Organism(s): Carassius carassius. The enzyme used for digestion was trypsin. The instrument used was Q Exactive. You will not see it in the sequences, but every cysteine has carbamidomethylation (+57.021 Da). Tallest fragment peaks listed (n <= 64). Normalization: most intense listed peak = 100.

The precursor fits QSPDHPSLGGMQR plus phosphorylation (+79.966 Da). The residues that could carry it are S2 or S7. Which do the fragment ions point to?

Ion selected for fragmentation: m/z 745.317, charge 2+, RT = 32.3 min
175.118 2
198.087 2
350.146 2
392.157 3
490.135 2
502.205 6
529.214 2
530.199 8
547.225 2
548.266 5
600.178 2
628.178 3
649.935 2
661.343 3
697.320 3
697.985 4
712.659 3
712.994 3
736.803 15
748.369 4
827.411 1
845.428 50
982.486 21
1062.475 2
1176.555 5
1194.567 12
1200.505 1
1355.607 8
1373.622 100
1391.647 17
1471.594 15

The position is S2, as in QS[Phospho]PDHPSLGGMQR. Judged by y8 at 845.428, y9 at 982.486 and y11 at 1194.567, the fit is to S2 and not to S7.

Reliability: 99%
Fragment ions: y8 845.428, y9 982.486, prec-17^2 736.803, y11 1194.567, y11-18 1176.555, y7 748.369, b5-17 628.178, y6 661.343, int PDH 350.146, y1 175.118, b5-98 547.225, b4-18 490.135, b2-98 198.087, y8-18 827.411